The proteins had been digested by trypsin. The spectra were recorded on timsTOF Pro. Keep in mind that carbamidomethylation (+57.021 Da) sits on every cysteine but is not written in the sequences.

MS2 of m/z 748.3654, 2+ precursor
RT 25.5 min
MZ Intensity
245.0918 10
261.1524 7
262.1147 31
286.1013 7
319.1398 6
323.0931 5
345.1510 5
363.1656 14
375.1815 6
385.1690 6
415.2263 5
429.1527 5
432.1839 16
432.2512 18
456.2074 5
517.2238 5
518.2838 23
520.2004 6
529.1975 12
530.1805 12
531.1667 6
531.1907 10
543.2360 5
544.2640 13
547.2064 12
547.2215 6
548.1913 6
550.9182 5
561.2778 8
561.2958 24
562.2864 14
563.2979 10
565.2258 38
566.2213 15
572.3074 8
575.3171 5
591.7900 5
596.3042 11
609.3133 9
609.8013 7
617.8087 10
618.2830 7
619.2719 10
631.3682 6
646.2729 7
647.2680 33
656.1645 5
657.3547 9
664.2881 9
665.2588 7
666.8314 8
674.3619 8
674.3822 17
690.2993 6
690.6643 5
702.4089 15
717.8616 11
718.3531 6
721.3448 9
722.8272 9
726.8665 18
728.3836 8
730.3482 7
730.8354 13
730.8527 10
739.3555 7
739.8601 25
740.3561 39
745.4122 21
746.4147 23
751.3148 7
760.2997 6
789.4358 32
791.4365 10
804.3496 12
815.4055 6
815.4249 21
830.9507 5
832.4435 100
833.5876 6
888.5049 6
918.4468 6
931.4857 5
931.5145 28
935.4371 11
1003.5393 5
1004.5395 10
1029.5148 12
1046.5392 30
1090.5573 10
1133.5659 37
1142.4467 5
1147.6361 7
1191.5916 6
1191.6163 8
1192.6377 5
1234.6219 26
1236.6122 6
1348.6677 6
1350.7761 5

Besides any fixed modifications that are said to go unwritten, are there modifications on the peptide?
Yes. To report: carbamylation on K11.

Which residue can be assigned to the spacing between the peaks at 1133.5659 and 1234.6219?
A difference of 101.0560 is observed; it matches threonine (T), residue mass 101.0477.

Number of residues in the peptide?
A total of 13 residues.

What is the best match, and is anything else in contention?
{"FNTSDVSAIEK[Carbamyl]NK": "probable, 90%"}

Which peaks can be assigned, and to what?
245.0918 b2-NH3
261.1524 y2
262.1147 b2
345.1510 b3-H2O
363.1656 b3
415.2263 y3-NH3
432.1839 b4-H2O
432.2512 y3
544.2640 y4-NH3
547.2215 b5-H2O
548.1913 b5-NH3
561.2958 y4
565.2258 b5
617.8087 y11²⁺
618.2830 b11²⁺
646.2729 b6-H2O
647.2680 b6-NH3
657.3547 y5-NH3
664.2881 b6
674.3822 y5
728.3836 y6-NH3
739.3555 precursor-H2O²⁺
739.8601 precursor-NH3²⁺
740.3561 precursor-NH3²⁺ iso1
745.4122 y6
751.3148 b7
804.3496 b8-H2O
815.4249 y7-NH3
832.4435 y7
931.5145 y8
935.4371 b9
1029.5148 y9-NH3
1046.5392 y9
1133.5659 y10
1234.6219 y11
1348.6677 y12

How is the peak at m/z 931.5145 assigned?
The peak at m/z 931.5145 is the ion y8, which here means the last 8 residues (VSAIEKNK), charge 1+.

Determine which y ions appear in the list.
y2, y3, y4, y5, y6, y7, y8, y9, y10, y11 and y12.

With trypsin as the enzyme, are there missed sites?
Missed cleavages: none.

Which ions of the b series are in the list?
b2, b3, b5, b6, b7, b9 and b11.